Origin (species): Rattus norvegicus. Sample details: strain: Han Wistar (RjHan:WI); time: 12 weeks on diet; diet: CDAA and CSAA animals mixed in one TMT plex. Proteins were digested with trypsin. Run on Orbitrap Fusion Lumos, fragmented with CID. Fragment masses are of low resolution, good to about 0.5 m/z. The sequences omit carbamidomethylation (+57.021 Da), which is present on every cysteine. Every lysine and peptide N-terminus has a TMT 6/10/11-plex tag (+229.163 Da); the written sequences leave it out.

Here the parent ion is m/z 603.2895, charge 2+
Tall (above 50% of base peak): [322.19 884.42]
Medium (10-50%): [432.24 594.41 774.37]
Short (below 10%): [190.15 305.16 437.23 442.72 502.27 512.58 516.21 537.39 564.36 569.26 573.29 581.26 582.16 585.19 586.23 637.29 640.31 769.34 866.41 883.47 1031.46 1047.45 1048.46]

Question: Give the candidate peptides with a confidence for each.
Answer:
#1 SDHAEDFR (0.99)

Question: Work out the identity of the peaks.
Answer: 305.16 y2-NH3, 322.19 y2, 432.24 b2, 437.23 y3, 442.72 b6^2, 569.26 b3, 594.41 prec-H2O^2, 640.31 b4, 769.34 b5, 774.37 y6, 866.41 b6-H2O, 884.42 b6, 1031.46 b7

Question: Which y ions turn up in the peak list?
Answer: y2, y3 and y6.